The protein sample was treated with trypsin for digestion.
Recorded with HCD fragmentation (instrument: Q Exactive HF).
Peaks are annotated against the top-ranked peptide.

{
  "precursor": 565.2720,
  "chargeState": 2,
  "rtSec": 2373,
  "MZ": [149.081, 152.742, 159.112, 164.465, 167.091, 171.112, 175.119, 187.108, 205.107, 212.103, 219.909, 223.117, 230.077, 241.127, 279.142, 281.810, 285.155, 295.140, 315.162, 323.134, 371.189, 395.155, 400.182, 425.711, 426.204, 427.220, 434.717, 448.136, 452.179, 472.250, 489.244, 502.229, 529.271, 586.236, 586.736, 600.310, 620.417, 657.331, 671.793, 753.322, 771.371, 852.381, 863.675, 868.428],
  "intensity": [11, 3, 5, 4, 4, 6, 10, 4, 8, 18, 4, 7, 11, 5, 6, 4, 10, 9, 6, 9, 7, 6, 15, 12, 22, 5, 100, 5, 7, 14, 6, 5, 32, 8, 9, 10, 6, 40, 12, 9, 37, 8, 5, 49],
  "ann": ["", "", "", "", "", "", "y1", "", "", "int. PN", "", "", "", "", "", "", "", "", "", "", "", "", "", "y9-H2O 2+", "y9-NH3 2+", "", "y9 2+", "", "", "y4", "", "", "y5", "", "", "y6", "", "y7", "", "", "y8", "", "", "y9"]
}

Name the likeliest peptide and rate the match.
GGFPNGAGPAER
Assignment confidence: 99%

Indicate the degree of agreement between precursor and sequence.
Using the theoretical m/z of 565.2729, one obtains an error of -1.6 ppm.

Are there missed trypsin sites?
The peptide contains none.

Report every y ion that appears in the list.
y1, y4, y5, y6, y7, y8 and y9.

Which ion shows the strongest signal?
m/z 434.717, ion y9 2+, the last 9 residues (PNGAGPAER), charge 2+.